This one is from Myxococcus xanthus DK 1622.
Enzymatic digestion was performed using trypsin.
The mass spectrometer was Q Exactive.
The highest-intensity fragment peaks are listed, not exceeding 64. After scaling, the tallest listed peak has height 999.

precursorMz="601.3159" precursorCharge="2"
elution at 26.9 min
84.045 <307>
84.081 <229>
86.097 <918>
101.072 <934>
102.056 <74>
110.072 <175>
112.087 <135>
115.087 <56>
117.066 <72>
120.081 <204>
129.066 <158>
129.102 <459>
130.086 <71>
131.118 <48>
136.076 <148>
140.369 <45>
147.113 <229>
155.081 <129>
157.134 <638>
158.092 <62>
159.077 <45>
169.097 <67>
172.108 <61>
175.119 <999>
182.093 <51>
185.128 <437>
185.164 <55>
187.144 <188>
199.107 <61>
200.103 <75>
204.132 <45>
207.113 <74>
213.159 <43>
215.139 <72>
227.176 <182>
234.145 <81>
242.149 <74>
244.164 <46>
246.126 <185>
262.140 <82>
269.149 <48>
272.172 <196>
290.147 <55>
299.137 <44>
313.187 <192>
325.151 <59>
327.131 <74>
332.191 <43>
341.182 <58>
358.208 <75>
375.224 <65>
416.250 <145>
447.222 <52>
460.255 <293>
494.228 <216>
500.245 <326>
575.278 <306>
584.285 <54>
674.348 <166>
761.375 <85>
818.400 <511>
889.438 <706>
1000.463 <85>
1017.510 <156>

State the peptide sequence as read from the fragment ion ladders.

The neutral mass is 1200.617 Da for the 2+ precursor at m/z 601.3159.

Here is the y series, read from the C-terminus and starting from water plus a proton (19.018):
y1 175.119: +156.101 = R
y2 290.147: +115.028 = D
y4 460.255: +170.108 = a mass that would fit A + V, or G + L/I
y5 575.278: +115.023 = D
y6 674.348: +99.070 = V
y7 761.375: +87.027 = S
y8 818.400: +57.025 = G
y9 889.438: +71.038 = A
From the final y ion to the whole peptide (MH+): 312.19 = tentatively R + R

Series: b; read from: N-terminus; start: a proton (1.007):
b2 185.128: +184.121 = a mass that would fit A + L/I
b3 313.187: +128.059 = Q

So far the sequence reads {184.121}QAGSVD{170.108}DR, with masses in place of the unread parts.

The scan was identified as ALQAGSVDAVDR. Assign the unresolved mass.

184.121 Da is AL, whose residues add up to 184.121.
170.108 Da is AV, whose residues add up to 170.106.
Calculated mass 1200.610 Da; observed 1200.617 Da.

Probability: 0.90
Peaks accounted for: 175.119 is y1+, 290.147 is y2+, 460.255 is y4+, 575.278 is y5+, 674.348 is y6+, 761.375 is y7+, 818.400 is y8+, 889.438 is y9+, 185.128 is b2+, 313.187 is b3+, 158.092 is y1-NH3+, 1000.463 is y10-NH3+, 500.245 is y10-H2O++, 157.134 is a2+, 129.066 is int(AG), 172.108 is int(QA-CO), 200.103 is int(QA), 242.149 is int(LQ), 84.045 is Imm-Q-NH3, 86.097 is Imm-L/I, 101.072 is Imm-Q, 112.087 is Imm-R-NH3